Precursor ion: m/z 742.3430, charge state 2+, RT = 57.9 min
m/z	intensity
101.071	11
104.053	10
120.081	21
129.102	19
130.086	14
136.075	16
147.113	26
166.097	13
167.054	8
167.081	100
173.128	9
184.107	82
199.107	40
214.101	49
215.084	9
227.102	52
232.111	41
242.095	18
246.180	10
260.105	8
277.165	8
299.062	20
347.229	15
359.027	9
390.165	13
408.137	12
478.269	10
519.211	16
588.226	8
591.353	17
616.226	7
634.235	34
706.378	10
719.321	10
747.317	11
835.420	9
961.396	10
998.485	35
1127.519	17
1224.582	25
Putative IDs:
* QMPEYEDLMTVK (99%)
Formula: C64H102N14O22S2; Precursor error: -1.4 ppm; From protein: 4-hydroxybutyryl-CoA dehydratase/vinylacetyl-CoA-Delta-isomerase (HMPREF9195_01869, A0AA87NQI7); Residues: 51-62; Peptide ends: one end was not made by the enzyme; Order not shown by the fragments: Q1-M2
Explained peaks:
101.071 → a1
104.053 → imm. M
129.102 → y1-H2O
130.086 → y1-NH3
136.075 → imm. Y
147.113 → y1
232.111 → a2
242.095 → b2-H2O
246.180 → y2
260.105 → b2
347.229 → y3
390.165 → internal PEY
408.137 → internal YED
478.269 → y4
519.211 → internal PEYE
591.353 → y5
634.235 → internal PEYED
706.378 → y6
747.317 → internal PEYEDL
835.420 → y7
998.485 → y8
1127.519 → y9
1224.582 → y10

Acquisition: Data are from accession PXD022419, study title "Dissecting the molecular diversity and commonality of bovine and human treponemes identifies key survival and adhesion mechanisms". Proteins were subjected to digestion with trypsin. Data acquired on Q Exactive.